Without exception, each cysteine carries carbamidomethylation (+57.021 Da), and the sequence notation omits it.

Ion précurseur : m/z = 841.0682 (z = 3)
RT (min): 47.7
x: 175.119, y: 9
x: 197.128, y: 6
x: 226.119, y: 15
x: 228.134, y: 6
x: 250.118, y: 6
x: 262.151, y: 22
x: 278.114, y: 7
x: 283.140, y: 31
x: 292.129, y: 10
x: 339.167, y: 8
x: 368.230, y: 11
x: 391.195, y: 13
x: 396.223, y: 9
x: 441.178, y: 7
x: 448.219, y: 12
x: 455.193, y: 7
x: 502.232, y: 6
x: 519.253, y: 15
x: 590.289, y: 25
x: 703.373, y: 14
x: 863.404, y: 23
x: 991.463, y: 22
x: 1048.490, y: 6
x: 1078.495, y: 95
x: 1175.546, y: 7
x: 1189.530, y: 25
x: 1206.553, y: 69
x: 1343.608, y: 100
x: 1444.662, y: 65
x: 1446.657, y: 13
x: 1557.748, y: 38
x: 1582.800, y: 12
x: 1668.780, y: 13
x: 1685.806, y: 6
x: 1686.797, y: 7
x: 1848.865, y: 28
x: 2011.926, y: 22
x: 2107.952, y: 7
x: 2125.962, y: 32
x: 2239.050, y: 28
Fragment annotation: 175.119 y1, 226.119 int(PQ), 228.134 int(LN), 250.118 int(NY-28), 262.151 y2, 278.114 int(NY), 283.140 b3, 292.129 int(YQ), 368.230 a4, 391.195 y3, 396.223 b4, 441.178 int(NYY), 455.193 int(YYQ), 502.232 y4-17, 519.253 y4, 590.289 y5, 703.373 y6, 863.404 y7, 991.463 y8, 1078.495 y9, 1175.546 y19-17^2, 1189.530 y10-17, 1206.553 y10, 1343.608 y11, 1444.662 y12, 1557.748 y13, 1668.780 y14-17, 1685.806 y14, 1686.797 y14 M+1, 1848.865 y15, 2011.926 y16, 2107.952 y17-18, 2125.962 y17, 2239.050 y18
Hits:
1. GPQLNYYQLTHQSQCLAQESR - 99%
Calculated monoisotopic mass: 2520.1816 Da
Error: +0.5 ppm
Explained intensity: 93%
Cleavages seen: 18 of 20
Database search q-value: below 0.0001
Protein: Calcium-transporting ATPase (A0A3Q0KMK3)
Observed mass: 2520.183 Da
Residues the ladder does not order: G1-Q3

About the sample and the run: The biological source of the sample is Schistosoma mansoni. Conditions of this sample: material: esophageal fragment; time: adult, 45 days after mouse infection. Proteins were digested with trypsin.